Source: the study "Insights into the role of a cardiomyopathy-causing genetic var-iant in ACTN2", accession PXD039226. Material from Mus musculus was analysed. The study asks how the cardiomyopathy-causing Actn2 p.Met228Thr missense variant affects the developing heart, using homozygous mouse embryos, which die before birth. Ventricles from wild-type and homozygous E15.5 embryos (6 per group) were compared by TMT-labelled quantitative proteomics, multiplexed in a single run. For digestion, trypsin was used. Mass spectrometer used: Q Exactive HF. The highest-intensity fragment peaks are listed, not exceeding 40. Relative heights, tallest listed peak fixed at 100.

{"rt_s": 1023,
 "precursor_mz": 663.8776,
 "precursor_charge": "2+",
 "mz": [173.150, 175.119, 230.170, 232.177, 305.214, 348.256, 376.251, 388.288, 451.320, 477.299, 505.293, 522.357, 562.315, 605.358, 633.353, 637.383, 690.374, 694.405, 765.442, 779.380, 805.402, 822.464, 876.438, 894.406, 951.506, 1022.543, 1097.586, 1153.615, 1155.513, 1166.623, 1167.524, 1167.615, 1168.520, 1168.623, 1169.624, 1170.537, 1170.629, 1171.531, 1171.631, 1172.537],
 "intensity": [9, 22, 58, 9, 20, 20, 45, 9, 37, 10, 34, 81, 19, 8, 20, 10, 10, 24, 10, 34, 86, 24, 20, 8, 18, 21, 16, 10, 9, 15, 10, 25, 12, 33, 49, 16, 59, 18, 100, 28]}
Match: [TMTpro]-AEGAGDAK[TMTpro]
Confidence: 0.99
PTMs: a TMTpro tag on the N-terminus and a TMTpro tag on K8; Formula: C44[13C]14H97N11[15N]4O19; Monoisotopic mass: 1325.7436 Da; Share of listed intensity explained: 47%; Organism: Mus musculus
Labelled peaks:
ion	m/z
b(6)	805.40
y(2)	522.36
b(1)	376.25
y(1)	451.32
b(2)	505.29
y(6)	822.46
y(4)	694.41
b(4)	633.35
cleaved tag	305.21
b(7)	876.44
a(1)	348.26
b(3)	562.32
y(7)	951.51
y(3)	637.38
a(2)	477.30
y(5)	765.44
b(5)	690.37
a(4)	605.36